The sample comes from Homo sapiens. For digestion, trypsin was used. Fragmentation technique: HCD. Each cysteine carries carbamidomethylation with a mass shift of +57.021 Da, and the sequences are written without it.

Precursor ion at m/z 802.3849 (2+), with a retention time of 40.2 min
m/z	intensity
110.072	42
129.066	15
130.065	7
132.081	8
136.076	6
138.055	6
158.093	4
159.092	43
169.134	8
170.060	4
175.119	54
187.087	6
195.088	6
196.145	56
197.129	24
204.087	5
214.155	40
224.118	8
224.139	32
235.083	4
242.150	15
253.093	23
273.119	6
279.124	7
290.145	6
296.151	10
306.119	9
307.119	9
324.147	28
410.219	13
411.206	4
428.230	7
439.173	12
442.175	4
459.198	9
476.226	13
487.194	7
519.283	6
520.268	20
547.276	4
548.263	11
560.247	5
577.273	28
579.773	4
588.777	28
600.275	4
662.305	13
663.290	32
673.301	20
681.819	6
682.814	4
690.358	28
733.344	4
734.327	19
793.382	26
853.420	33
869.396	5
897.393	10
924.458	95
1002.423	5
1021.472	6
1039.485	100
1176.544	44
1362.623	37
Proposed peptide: QIWHDAYLTWDR
Est. probability: 99%
Close rivals: none found
PTMs: none
Formula: C75H102N20O20
Intensity explained: 80%
Organism: Homo sapiens
Precursor neutral mass: 1602.755 Da
Explained peaks: 110.072 = H immonium, 136.076 = Y immonium, 158.093 = y1-17, 159.092 = W immonium, 175.119 = y1, 214.155 = a2, 224.139 = b2-18, 242.150 = b2, 253.093 = internal HD, 273.119 = y2-17, 290.145 = y2, 296.151 = internal WH-28, 324.147 = internal WH, 410.219 = b3-18, 411.206 = b3-17, 428.230 = b3, 439.173 = internal WHD, 459.198 = y3-17, 476.226 = y3, 487.194 = internal HDAY, 547.276 = b4-18, 548.263 = b4-17, 560.247 = y4-17, 577.273 = y4, 579.773 = y9-18^2, 588.777 = y9^2, 662.305 = b5-18, 663.290 = b5-17, 673.301 = y10-17^2, 681.819 = y10^2, 690.358 = y5, 733.344 = b6-18, 734.327 = b6-17, 793.382 = precursor-18^2, 853.420 = y6, 897.393 = b7-17, 924.458 = y7, 1021.472 = y8-18, 1039.485 = y8, 1176.544 = y9, 1362.623 = y10